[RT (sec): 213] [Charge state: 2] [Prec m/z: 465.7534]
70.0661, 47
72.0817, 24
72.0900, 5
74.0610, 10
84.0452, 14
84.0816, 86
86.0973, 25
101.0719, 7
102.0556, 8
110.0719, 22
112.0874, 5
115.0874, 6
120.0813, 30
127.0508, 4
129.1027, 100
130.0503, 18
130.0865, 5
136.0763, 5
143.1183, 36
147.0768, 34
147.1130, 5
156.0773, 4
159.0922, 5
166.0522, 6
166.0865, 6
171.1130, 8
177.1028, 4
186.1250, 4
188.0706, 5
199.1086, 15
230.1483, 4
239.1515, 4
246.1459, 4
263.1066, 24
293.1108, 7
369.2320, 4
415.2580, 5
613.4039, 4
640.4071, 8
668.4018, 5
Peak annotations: no ion series assigned
Sequence: unassigned

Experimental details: The sample is from Nitrospira moscoviensis. The sample: strain: M-1; genome: NZ_CP011801.1; material: cells; medium: NOB mineral salts medium with nitrite; setting: membrane bioreactor, steady state; extract: membrane protein fraction (DDM solubilised). Proteins were subjected to digestion with chymotrypsin. Acquisition was done on Q Exactive.